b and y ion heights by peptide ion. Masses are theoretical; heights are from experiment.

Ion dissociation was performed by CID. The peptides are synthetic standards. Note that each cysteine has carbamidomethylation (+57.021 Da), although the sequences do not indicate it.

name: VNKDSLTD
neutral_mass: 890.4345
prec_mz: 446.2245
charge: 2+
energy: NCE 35
mz_array: [678.33, 379.71, 235.09, 792.37, 657.36, 758.40, 214.12, 435.21, 134.04, 348.18, 550.24, 342.21, 457.24, 544.27, 396.69]
intensity_array: [100, 70, 62, 53, 52, 41, 34, 30, 15, 14, 10, 8, 8, 8, 6]
label: ["y_6", "b_7^2", "y_2", "y_7", "b_6", "b_7", "b_2", "y_4", "y_1", "y_3", "y_5", "b_3", "b_4", "b_5", "y_7^2"]

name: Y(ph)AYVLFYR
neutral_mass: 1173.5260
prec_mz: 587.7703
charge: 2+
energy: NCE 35
mz_array: [598.33, 485.25, 577.21, 690.29, 697.40, 478.14, 338.18, 837.36, 860.47, 1000.42, 315.07, 175.12, 430.74, 931.50]
intensity_array: [100, 53, 49, 38, 36, 35, 26, 26, 22, 9, 8, 2, 2, 2]
label: ["y_4", "y_3", "b_4", "b_5", "y_5", "b_3", "y_2", "b_6", "y_6", "b_7", "b_2", "y_1", "y_6^2", "y_7"]

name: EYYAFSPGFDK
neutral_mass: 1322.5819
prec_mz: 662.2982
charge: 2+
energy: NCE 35
mz_array: [650.31, 797.38, 563.28, 868.42, 1031.48, 597.78, 761.31, 516.25, 527.21, 674.28, 1194.55, 1177.48, 456.18, 293.11, 262.14, 399.20, 466.23, 1062.46, 409.21, 858.37, 915.39]
intensity_array: [100, 67, 52, 29, 23, 19, 14, 13, 12, 12, 9, 8, 7, 6, 5, 4, 4, 4, 3, 2, 2]
label: ["y_6", "y_7", "y_5", "y_8", "y_9", "y_10^2", "b_6", "y_9^2", "b_4", "b_5", "y_10", "b_10", "b_3", "b_2", "y_2", "y_7^2", "y_4", "b_9", "y_3", "b_7", "b_8"]